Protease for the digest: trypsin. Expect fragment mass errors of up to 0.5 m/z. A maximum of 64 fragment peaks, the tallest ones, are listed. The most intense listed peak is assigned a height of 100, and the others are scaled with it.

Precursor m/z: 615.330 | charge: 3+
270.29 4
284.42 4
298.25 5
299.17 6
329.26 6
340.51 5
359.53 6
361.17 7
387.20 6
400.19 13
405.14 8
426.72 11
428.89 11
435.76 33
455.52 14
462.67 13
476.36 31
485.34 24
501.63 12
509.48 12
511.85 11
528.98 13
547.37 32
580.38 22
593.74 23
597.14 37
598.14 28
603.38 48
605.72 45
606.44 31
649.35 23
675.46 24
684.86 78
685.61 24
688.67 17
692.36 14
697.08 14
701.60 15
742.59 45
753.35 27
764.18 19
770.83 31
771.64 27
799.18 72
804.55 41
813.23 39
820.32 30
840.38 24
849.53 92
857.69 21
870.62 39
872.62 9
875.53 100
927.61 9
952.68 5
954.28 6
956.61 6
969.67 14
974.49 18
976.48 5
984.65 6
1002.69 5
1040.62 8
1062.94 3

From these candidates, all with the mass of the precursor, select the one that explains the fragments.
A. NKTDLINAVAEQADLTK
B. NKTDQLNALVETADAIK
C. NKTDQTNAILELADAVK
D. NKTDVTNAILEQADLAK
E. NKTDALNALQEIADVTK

(A)

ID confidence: firm, 99%
Ions assigned: 476.36 (y(4)) | 547.37 (y(5)) | 675.46 (y(6)) | 804.55 (y(7)) | 875.53 (y(8)) | 974.49 (y(9)) | 580.38 (y(11)²⁺) | 870.62 (b(8)) | 435.76 (b(8)²⁺) | 969.67 (b(9)) | 485.34 (b(9)²⁺) | 1040.62 (b(10)) | 649.35 (b(12)²⁺) | 684.86 (b(13)²⁺) | 742.59 (b(14)²⁺) | 799.18 (b(15)²⁺) | 849.53 (b(16)²⁺) | 956.61 (y(9)-H2O) | 952.68 (b(9)-NH3) | 511.85 (b(10)-H2O²⁺)